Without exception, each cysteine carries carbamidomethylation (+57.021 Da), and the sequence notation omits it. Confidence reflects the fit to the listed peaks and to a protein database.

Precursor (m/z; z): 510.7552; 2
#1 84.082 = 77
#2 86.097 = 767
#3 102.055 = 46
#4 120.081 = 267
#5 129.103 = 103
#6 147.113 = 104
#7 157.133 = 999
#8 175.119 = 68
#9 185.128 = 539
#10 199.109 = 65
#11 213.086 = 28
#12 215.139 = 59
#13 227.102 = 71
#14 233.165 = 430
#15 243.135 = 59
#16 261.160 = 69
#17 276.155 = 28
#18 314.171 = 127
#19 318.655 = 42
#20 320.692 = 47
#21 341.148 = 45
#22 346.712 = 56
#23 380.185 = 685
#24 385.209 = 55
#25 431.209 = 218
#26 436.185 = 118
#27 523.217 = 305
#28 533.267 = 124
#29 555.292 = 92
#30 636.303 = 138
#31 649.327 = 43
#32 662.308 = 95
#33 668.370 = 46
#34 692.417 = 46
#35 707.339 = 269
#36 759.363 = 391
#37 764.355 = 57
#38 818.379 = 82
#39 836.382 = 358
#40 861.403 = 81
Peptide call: ALEALSCEK, probability 99%
Elemental formula: C42H73N11O16S; Precursor error: +0.1 ppm; Explained intensity: 59%; Protein match: Sarcosine dehydrogenase (PSYICH_LOCUS4877, A0A9P0GBV2); Position in protein: 733-741; Precursor neutral mass: 1019.496 Da
Peak assignments: 84.082 is immonium K-NH3, 86.097 is immonium L/I, 102.055 is immonium E, 129.103 is y1-H2O, 147.113 is y1, 157.133 is a2, 185.128 is b2, 215.139 is int LE-CO, 243.135 is int LE, 276.155 is y2, 314.171 is b3, 318.655 is y5^2, 385.209 is b4, 436.185 is y3, 523.217 is y4, 636.303 is y5, 707.339 is y6, 818.379 is y7-H2O, 836.382 is y7

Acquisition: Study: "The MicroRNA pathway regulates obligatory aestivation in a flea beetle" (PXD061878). The analysed material came from Psylliodes chrysocephalus. The sample: material: whole body, adult females (pool of 4). Cleavage enzyme: trypsin. The measurements used Q Exactive as the mass spectrometer and HCD for fragmentation.